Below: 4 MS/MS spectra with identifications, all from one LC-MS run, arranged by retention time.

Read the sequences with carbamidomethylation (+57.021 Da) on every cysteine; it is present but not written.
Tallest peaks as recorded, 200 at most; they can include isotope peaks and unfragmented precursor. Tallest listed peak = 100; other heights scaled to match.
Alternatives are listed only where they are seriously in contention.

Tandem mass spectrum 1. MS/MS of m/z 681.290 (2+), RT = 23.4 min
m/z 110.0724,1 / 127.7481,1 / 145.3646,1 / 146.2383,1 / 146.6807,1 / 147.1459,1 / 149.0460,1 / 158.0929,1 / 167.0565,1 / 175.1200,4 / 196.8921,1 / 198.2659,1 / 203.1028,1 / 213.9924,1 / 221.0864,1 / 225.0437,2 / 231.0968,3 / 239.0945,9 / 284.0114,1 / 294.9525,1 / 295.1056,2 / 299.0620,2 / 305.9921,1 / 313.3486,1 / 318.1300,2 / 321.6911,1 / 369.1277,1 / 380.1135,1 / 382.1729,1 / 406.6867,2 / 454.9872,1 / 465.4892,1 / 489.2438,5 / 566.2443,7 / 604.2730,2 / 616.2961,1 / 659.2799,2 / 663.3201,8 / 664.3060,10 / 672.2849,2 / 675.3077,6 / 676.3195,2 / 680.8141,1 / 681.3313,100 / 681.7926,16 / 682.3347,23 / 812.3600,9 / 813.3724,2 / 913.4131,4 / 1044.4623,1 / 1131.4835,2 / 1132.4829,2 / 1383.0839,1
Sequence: TESMTHADAQDR
Certainty: 99%
Peak identities: 812.3600 y7 | 566.2443 y10++ | 675.3077 y6 | 489.2438 y4 | 175.1200 y1 | 913.4131 y8 | 231.0968 b2 | 406.6867 y7++ | 318.1300 b3 | 604.2730 y5 | 1131.4835 y10 | 672.2849 prec-H2O++ | 1132.4829 y10 isotope | 1044.4623 y9 | 203.1028 a2 | 158.0929 y1-NH3 | 110.0724 immonium H

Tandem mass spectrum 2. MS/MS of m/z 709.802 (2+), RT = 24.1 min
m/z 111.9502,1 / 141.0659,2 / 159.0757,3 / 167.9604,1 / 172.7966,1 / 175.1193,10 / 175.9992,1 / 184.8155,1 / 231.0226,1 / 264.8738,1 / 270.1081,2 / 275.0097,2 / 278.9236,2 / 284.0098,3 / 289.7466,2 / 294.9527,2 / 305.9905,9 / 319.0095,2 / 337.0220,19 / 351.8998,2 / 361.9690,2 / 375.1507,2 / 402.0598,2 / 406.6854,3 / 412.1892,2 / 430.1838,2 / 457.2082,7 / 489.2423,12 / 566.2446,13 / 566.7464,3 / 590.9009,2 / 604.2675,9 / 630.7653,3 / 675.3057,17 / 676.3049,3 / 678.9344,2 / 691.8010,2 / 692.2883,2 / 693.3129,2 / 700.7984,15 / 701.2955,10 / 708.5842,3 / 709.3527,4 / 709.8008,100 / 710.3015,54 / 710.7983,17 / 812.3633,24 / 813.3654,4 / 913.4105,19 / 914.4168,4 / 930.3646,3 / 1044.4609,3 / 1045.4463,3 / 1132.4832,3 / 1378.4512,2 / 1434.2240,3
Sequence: GTESMTHADAQDR
Certainty: 99%
Peak identities: 709.8008 prec++ | 710.3015 prec++ isotope | 812.3633 y7 | 913.4105 y8 | 710.7983 prec++ 2nd isotope | 675.3057 y6 | 700.7984 prec-H2O++ | 566.2446 y10++ | 489.2423 y4 | 701.2955 prec-H2O++ isotope | 175.1193 y1 | 604.2675 y5 | 457.2082 y8++ | 813.3654 y7 isotope | 914.4168 y8 isotope | 676.3049 y6 isotope | 1044.4609 y9 | 566.7464 y10++ isotope | 630.7653 y11++ | 406.6854 y7++ | 930.3646 b9 | 159.0757 b2 | 270.1081 b3-H2O | 375.1507 b4 | 141.0659 b2-H2O

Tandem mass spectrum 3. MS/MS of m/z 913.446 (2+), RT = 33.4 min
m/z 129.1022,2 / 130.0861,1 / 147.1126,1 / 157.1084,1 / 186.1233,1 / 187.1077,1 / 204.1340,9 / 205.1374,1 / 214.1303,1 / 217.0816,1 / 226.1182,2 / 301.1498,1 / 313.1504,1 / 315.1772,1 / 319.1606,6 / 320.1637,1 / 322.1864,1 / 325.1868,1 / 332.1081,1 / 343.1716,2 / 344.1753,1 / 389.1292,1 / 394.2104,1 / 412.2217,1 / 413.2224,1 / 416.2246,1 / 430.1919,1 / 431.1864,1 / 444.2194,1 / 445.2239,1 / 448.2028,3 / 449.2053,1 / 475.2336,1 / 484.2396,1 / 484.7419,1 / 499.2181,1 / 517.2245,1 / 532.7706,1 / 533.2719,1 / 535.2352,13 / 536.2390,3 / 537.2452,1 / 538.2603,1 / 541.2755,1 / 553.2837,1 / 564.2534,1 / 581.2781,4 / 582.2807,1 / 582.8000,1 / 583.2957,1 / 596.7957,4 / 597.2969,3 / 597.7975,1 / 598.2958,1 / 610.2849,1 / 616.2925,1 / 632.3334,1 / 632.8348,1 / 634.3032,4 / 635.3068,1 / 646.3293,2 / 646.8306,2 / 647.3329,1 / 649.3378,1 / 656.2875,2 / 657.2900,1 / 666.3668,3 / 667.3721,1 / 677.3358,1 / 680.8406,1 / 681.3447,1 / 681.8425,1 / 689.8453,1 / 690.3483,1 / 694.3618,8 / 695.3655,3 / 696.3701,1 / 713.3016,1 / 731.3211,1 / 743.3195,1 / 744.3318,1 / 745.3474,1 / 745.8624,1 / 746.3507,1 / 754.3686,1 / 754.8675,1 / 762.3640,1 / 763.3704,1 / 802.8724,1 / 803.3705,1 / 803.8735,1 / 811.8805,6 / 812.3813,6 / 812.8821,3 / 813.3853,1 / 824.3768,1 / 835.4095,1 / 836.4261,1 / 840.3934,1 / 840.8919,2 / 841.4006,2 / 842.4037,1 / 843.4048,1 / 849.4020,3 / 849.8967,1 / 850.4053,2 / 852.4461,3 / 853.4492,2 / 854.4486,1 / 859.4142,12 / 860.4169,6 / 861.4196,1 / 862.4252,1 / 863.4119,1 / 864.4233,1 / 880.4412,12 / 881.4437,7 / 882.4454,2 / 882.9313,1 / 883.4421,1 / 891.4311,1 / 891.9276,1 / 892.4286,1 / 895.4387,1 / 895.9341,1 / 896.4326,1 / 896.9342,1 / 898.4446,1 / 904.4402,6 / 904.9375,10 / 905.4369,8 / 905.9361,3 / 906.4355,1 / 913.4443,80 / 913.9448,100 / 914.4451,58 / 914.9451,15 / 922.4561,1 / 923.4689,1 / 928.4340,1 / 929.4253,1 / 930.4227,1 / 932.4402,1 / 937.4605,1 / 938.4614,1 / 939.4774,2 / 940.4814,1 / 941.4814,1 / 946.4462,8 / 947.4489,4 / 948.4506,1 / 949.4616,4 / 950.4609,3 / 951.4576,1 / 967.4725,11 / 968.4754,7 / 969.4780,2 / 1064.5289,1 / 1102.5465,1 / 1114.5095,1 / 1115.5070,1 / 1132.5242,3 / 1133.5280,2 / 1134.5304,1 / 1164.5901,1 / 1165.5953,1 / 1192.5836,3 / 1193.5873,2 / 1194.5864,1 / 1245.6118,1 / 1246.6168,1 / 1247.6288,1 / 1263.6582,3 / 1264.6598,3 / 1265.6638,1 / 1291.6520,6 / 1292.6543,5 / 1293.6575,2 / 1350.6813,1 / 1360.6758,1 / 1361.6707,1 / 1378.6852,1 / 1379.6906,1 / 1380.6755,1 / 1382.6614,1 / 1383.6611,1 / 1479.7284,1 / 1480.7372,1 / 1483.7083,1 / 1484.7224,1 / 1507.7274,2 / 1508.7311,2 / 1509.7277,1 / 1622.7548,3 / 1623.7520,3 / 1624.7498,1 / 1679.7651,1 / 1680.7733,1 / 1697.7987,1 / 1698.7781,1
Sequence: RGETHLWSPQVSEDGK
Certainty: 99%
Peak identities: 913.9448 prec++ isotope | 913.4443 prec++ | 914.4451 prec++ 2nd isotope | 914.9451 prec++ 3rd isotope | 535.2352 y5 | 880.4412 b7 | 859.4142 y8 | 967.4725 b8 | 904.9375 prec-NH3++ | 204.1340 y2 | 946.4462 y9 | 905.4369 prec-NH3++ isotope | 694.3618 b6 | 881.4437 b7 isotope | 968.4754 b8 isotope | 319.1606 y3 | 904.4402 prec-H2O++ | 812.3813 b14++ isotope | 1291.6520 b11 | 811.8805 b14++ | 860.4169 y8 isotope | 1292.6543 b11 isotope | 947.4489 y9 isotope | 634.3032 y6 | 581.2781 b5 | 949.4616 b8-H2O | 596.7957 b10++ | 1263.6582 a11 | 1132.5242 y10 | 852.4461 a7 | 536.2390 y5 isotope | 905.9361 prec-NH3++ 2nd isotope | 666.3668 a6 | 448.2028 y4 | 1192.5836 b10 | 812.8821 b14++ 2nd isotope | 695.3655 b6 isotope | 1623.7520 b14 isotope | 1622.7548 b14 | 597.2969 b10++ isotope | 1264.6598 a11 isotope | 950.4609 b8-H2O isotope | 1133.5280 y10 isotope | 939.4774 a8 | 841.4006 y8-H2O | 343.1716 b3 | 656.2875 internal PQVSED | 129.1022 y1-H2O | 1507.7274 b13 | 1508.7311 b13 isotope | 226.1182 internal PQ | 1193.5873 b10 isotope | 646.3293 b11++ | 882.4454 b7 2nd isotope | 1293.6575 b11 2nd isotope | 853.4492 a7 isotope | 646.8306 b11++ isotope | 969.4780 b8 2nd isotope | 840.8919 b15++ isotope | 517.2245 y5-H2O | 444.2194 b4 | 1624.7498 b14 2nd isotope | 1246.6168 y11 isotope | 840.3934 b15++ | 325.1868 internal PQV | 430.1919 y4-H2O | 940.4814 a8 isotope | 635.3068 y6 isotope | 1245.6118 y11 | 582.2807 b5 isotope | 861.4196 y8 2nd isotope | 186.1233 y2-H2O | 667.3721 a6 isotope | 948.4506 y9 2nd isotope | 1378.6852 b12 | 412.2217 internal SPQV | 537.2452 y5 2nd isotope | 928.4340 y9-H2O | 484.2396 b8++ | 147.1126 y1 | 842.4037 y8-H2O isotope | 320.1637 y3 isotope | 929.4253 y9-NH3 | 1379.6906 b12 isotope | 680.8406 b12-H2O++ | 1265.6638 a11 2nd isotope | 951.4576 b8-H2O 2nd isotope | 1509.7277 b13 2nd isotope | 1164.5901 a10 | 597.7975 b10++ 2nd isotope | 205.1374 y2 isotope | 1134.5304 y10 2nd isotope | 1194.5864 b10 2nd isotope | 677.3358 b6-NH3 | 657.2900 internal PQVSED isotope | 681.3447 b12-H2O++ isotope | 301.1498 y3-H2O | 1165.5953 a10 isotope | 863.4119 b7-NH3 | 553.2837 a5 | 803.3705 b14-NH3++ | 754.3686 b13++ | 130.0861 y1-NH3 | 906.4355 prec-NH3++ 3rd isotope | 1479.7284 a13 | 449.2053 y4 isotope | 813.3853 b14++ 3rd isotope | 690.3483 b12++ isotope | 754.8675 b13++ isotope | 696.3701 b6 2nd isotope | 762.3640 y7 | 1483.7083 y13 | 484.7419 b8++ isotope | 689.8453 b12++ | 1480.7372 a13 isotope | 598.2958 b10++ 3rd isotope | 1360.6758 b12-H2O | 1484.7224 y13 isotope | 616.2925 y6-H2O | 313.1504 internal SPQ | 1247.6288 y11 2nd isotope | 187.1077 y2-NH3 | 1680.7733 b15 isotope | 647.3329 b11++ 2nd isotope | 532.7706 b9++ | 1361.6707 b12-H2O isotope | 564.2534 b5-NH3 | 475.2336 b8-H2O++ | 1383.6611 y12 isotope | 1382.6614 y12 | 332.1081 internal SED | 854.4486 a7 2nd isotope | 802.8724 b14-H2O++ | 1064.5289 b9 | 416.2246 a4 | 445.2239 b4 isotope | 681.8425 b12-H2O++ 2nd isotope | 862.4252 y8 3rd isotope | 1115.5070 y10-NH3 | 1679.7651 b15 | 217.0816 internal SE | 1350.6813 a12 | 344.1753 b3 isotope | 1114.5095 y10-H2O | 214.1303 b2 | 930.4227 y9-NH3 isotope | 413.2224 internal SPQV isotope | 389.1292 internal SEDG | 941.4814 a8 2nd isotope | 763.3704 y7 isotope | 803.8735 b14-NH3++ isotope | 533.2719 b9++ isotope | 315.1772 a3 | 883.4421 b7 3rd isotope | 843.4048 y8-H2O 2nd isotope

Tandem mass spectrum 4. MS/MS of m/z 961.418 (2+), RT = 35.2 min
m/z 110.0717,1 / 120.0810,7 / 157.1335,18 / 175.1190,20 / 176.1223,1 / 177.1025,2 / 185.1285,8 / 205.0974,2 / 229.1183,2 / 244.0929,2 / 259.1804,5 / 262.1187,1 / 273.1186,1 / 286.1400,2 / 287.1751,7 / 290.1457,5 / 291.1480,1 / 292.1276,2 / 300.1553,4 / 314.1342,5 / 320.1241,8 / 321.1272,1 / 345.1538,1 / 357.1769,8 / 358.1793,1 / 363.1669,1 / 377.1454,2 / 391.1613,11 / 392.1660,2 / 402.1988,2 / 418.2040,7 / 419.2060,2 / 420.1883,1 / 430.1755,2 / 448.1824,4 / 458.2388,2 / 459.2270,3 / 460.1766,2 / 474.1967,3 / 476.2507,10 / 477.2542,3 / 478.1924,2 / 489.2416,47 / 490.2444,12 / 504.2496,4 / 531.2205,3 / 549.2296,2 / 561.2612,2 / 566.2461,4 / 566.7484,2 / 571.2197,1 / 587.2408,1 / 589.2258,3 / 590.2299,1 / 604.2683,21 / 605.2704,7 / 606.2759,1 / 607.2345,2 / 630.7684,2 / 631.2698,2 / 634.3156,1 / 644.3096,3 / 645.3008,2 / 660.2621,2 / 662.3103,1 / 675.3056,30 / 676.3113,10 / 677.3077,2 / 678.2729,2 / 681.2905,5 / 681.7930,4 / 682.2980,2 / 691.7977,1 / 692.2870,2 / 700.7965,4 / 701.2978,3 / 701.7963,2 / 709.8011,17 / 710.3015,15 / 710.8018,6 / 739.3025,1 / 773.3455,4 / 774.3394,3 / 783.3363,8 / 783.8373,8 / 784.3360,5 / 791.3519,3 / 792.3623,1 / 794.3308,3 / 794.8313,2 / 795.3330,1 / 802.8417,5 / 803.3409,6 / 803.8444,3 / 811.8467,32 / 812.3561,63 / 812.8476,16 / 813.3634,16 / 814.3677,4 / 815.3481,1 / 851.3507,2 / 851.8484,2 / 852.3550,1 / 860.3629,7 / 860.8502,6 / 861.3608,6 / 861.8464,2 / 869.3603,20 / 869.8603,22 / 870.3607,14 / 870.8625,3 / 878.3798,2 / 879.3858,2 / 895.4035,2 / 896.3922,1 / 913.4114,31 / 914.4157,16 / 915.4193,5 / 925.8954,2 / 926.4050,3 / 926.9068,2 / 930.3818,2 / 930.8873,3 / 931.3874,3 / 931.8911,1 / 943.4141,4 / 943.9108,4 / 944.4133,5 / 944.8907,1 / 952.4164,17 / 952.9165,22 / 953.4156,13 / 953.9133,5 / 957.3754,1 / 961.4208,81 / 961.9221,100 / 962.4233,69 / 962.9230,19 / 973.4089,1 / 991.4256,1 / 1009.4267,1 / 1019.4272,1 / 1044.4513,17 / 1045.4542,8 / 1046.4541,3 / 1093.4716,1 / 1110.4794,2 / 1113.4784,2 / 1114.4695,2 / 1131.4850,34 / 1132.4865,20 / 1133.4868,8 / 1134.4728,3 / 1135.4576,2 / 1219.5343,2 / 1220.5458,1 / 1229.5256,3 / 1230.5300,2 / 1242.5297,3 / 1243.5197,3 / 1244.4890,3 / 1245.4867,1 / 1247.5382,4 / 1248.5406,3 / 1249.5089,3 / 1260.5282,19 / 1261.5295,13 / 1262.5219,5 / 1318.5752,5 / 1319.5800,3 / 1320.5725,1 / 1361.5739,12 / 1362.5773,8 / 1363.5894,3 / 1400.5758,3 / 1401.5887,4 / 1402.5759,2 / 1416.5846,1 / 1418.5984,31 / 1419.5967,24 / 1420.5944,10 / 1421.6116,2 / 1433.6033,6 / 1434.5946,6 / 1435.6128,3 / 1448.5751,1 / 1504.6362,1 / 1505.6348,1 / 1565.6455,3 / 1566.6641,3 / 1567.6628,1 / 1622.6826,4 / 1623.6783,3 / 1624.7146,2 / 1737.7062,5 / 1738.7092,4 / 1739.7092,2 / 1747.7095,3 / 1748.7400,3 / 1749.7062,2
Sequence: AIDGFGTESMTHADAQDR
Certainty: 99%
Peak identities: 961.9221 prec++ isotope | 961.4208 prec++ | 962.4233 prec++ 2nd isotope | 489.2416 y4 | 1131.4850 y10 | 811.8467 y15++ | 913.4114 y8 | 1418.5984 y13 | 675.3056 y6 | 1419.5967 y13 isotope | 952.9165 prec-NH3++ | 869.8603 y16++ isotope | 604.2683 y5 | 869.3603 y16++ | 175.1190 y1 | 1132.4865 y10 isotope | 962.9230 prec++ 3rd isotope | 1260.5282 y11 | 157.1335 a2 | 709.8011 y13++ | 952.4164 prec-H2O++ | 1044.4513 y9 | 914.4157 y8 isotope | 710.3015 y13++ isotope | 870.3607 y16++ 2nd isotope | 953.4156 prec-NH3++ isotope | 1261.5295 y11 isotope | 490.2444 y4 isotope | 1361.5739 y12 | 1420.5944 y13 2nd isotope | 676.3113 y6 isotope | 476.2507 a5 | 185.1285 b2 | 1045.4542 y9 isotope | 1362.5773 y12 isotope | 357.1769 b4 | 783.3363 y14++ | 1133.4868 y10 2nd isotope | 783.8373 y14++ isotope | 320.1241 internal DGF | 605.2704 y5 isotope | 418.2040 y3 | 120.0810 immonium F | 1433.6033 b14 | 1434.5946 b14 isotope | 860.8502 y16-NH3++ | 710.8018 y13++ 2nd isotope | 803.3409 y15-NH3++ | 802.8417 y15-H2O++ | 290.1457 y2 | 681.2905 y12++ | 953.9133 prec-NH3++ 2nd isotope | 915.4193 y8 2nd isotope | 1262.5219 y11 2nd isotope | 1318.5752 b13 | 784.3360 y14++ 2nd isotope | 1737.7062 y16 | 1247.5382 b12 | 700.7965 y13-H2O++ | 681.7930 y12++ isotope | 1738.7092 y16 isotope | 773.3455 b8-H2O | 1622.6826 y15 | 300.1553 b3 | 504.2496 b5 | 566.2461 y10++ | 1401.5887 y13-H2O isotope | 1248.5406 b12 isotope | 1400.5758 y13-H2O | 1046.4541 y9 2nd isotope | 644.3096 b7-H2O | 1363.5894 y12 2nd isotope | 870.8625 y16++ 3rd isotope | 1319.5800 b13 isotope | 926.4050 y17++ isotope | 477.2542 a5 isotope | 791.3519 b8 | 701.2978 y13-H2O++ isotope | 803.8444 y15-NH3++ isotope | 1229.5256 b12-H2O | 1747.7095 b17 | 1623.6783 y15 isotope | 631.2698 y11++ isotope | 205.0974 internal GF | 1739.7092 y16 2nd isotope | 244.0929 internal QD | 1110.4794 b11 | 895.4035 y8-H2O | 1230.5300 b12-H2O isotope | 1113.4784 y10-H2O | 286.1400 internal IDG | 630.7684 y11++ | 377.1454 internal DGFG | 566.7484 y10++ isotope | 926.9068 y17++ 2nd isotope | 561.2612 b6 | 419.2060 y3 isotope | 701.7963 y13-H2O++ 2nd isotope | 1219.5343 a12 | 682.2980 y12++ 2nd isotope | 229.1183 internal ID | 177.1025 internal GF-CO | 925.8954 y17++ | 662.3103 b7 | 176.1223 y1 isotope | 896.3922 y8-NH3 | 1505.6348 b15 isotope | 1009.4267 b10 | 1220.5458 a12 isotope | 321.1272 internal DGF isotope | 991.4256 b10-H2O | 262.1187 internal GFG | 363.1669 internal GFGT | 606.2759 y5 2nd isotope | 587.2408 y5-NH3 | 1504.6362 b15 | 358.1793 b4 isotope | 792.3623 b8 isotope | 110.0717 immonium H | 291.1480 y2 isotope | 634.3156 a7 | 273.1186 y2-NH3 | 1320.5725 b13 2nd isotope

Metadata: Organism: Homo sapiens. Note that fragmentation was by HCD.